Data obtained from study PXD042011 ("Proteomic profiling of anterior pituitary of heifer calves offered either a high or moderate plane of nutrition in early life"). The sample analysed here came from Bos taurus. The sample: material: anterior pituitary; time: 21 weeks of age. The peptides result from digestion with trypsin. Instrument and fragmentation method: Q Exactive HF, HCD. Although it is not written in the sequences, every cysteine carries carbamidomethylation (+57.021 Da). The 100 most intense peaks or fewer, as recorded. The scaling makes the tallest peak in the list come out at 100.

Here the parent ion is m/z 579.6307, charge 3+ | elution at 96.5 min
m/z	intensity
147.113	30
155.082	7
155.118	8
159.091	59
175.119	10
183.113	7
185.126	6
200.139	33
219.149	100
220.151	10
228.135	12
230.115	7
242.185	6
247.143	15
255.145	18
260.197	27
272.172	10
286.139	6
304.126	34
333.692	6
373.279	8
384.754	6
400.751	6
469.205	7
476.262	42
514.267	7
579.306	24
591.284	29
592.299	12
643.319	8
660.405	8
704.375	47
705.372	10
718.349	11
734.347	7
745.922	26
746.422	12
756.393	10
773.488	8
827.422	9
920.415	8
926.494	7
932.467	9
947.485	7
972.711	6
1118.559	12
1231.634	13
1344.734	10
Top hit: NLTQYNWLLDGFPR, probability 0.99
Modified residues: none | Calculated monoisotopic mass: 1735.8682 Da | Matched intensity: 36% | Backbone bonds with an ion: 7 of 13 | Source protein: GTP:AMP phosphotransferase AK3, mitochondrial (AK3, P08760) | Residues: 81-94 | Taxon: Bos taurus | Order not shown by the fragments: N1-L2, T3-N6, W7-L8, G11-F12
Fragment assignments: 159.09 immonium W, 175.12 y1, 200.14 a2, 228.14 b2, 255.15 y2-NH3, 272.17 y2, 286.14 internal-LDG, 476.26 y4, 591.28 y5, 704.38 y6, 705.37 y6+i, 734.35 b6